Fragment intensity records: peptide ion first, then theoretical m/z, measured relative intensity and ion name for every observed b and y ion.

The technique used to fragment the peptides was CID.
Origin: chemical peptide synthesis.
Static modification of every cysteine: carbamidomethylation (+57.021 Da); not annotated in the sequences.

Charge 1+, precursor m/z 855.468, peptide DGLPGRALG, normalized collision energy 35
260.160 1 y3
286.140 1 b3
383.193 1 b4
416.262 1 y4
440.214 1 b5
473.283 1 y5
570.336 3 y6
596.315 3 b6
667.352 1 b7
683.420 2 y7
740.441 100 y8
780.436 5 b8

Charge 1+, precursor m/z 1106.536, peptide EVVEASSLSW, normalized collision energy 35
328.187 1 b3
405.213 1 y3
457.229 3 b4
492.245 3 y4
528.266 12 b5
579.277 12 y5
615.298 17 b6
650.314 11 y6
702.330 13 b7
779.357 63 y7
815.415 100 b8
878.425 9 y8
902.447 97 b9
977.494 1 y9

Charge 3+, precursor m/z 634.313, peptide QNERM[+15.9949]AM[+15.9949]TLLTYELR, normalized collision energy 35
175.119 1 y1
209.126 1 y3(2+)
243.109 2 b2
288.203 19 y2
338.148 1 b5(2+)
341.182 4 y5(2+)
372.151 1 b3
373.666 3 b6(2+)
397.724 2 y6(2+)
417.246 11 y3
447.184 8 b7(2+)
454.266 2 y7(2+)
497.708 19 b8(2+)
528.253 6 b4
554.250 58 b9(2+)
578.308 12 y9(2+)
580.309 43 y4
610.792 46 b10(2+)
613.826 4 y10(2+)
661.316 20 b11(2+)
675.288 1 b5
681.357 95 y5
687.344 1 y11(2+)
742.847 4 b12(2+)
746.325 3 b6
765.394 8 y12(2+)
794.441 100 y6
807.369 11 b13(2+)
863.911 3 b14(2+)
886.937 2 y14(2+)
893.360 5 b7
907.525 10 y7
994.408 2 b8
1008.572 10 y8
1107.492 3 b9
1155.608 2 y9
1220.576 1 b10
1226.645 1 y10
1321.624 1 b11
1373.680 1 y11

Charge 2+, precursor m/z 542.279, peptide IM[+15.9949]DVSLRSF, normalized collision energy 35
166.086 2 y1
253.118 6 y2
261.127 23 b2
305.171 1 y5(2+)
354.706 1 y6(2+)
376.154 18 b3
409.219 16 y3
412.219 1 y7(2+)
416.223 10 b7(2+)
459.739 19 b8(2+)
475.222 21 b4
485.737 19 y8(2+)
522.303 12 y4
562.254 3 b5
609.336 66 y5
675.338 3 b6
708.404 19 y6
823.431 100 y7
831.439 10 b7
918.471 2 b8
970.466 9 y8

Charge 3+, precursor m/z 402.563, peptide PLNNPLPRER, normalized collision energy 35
175.119 2 y1
211.144 6 b2
230.635 1 y3(2+)
279.161 1 y4(2+)
304.162 1 y2
325.187 2 b3
335.703 1 y5(2+)
384.230 9 y6(2+)
439.230 3 b4
441.251 7 y7(2+)
460.263 1 y3
498.273 100 y8(2+)
516.285 2 b9(2+)
536.283 1 b5
554.815 50 y9(2+)
557.315 3 y4
649.367 1 b6
670.399 1 y5
767.452 1 y6

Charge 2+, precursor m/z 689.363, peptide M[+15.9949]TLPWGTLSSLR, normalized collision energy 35
249.090 16 b2
288.203 1 y2
362.174 18 b3
367.214 1 y7(2+)
375.235 3 y3
459.227 2 b4
460.253 1 y8(2+)
462.267 5 y4
508.780 7 y9(2+)
565.322 12 y10(2+)
575.351 6 y5
615.846 1 y11(2+)
645.307 11 b5
676.399 3 y6
702.328 1 b6
733.420 9 y7
803.376 2 b7
916.460 2 b8
919.500 3 y8
1003.492 2 b9
1016.552 100 y9
1090.524 1 b10
1129.636 4 y10
1203.608 1 b11
1230.684 1 y11

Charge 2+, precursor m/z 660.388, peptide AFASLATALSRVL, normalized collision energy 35
219.113 2 b2
231.170 5 y2
290.150 2 b3
377.182 2 b4
380.240 1 y7(2+)
387.271 8 y3
472.300 12 y9(2+)
474.303 15 y4
490.266 12 b5
515.816 1 y10(2+)
545.306 67 b11(2+)
551.335 7 y11(2+)
561.303 15 b6
587.388 14 y5
594.840 100 b12(2+)
658.425 1 y6
662.351 1 b7
733.388 5 b8
759.472 24 y7
830.509 44 y8
846.472 7 b9
933.504 4 b10
943.594 6 y9
1030.625 6 y10
1089.605 21 b11
1101.663 3 y11
1188.674 1 b12

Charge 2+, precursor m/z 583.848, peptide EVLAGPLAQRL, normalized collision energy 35
229.118 11 b2
288.203 11 y2
342.202 12 b3
349.221 9 y6(2+)
377.732 9 y7(2+)
413.239 30 b4
413.251 30 y8(2+)
416.262 28 y3
469.793 79 y9(2+)
470.261 79 b5
487.299 24 y4
518.301 17 b10(2+)
519.327 7 y10(2+)
567.314 2 b6
600.383 3 y5
680.398 6 b7
697.436 61 y6
751.435 7 b8
754.457 100 y7
825.494 44 y8
879.493 4 b9
938.578 16 y9
1035.595 1 b10
1037.647 1 y10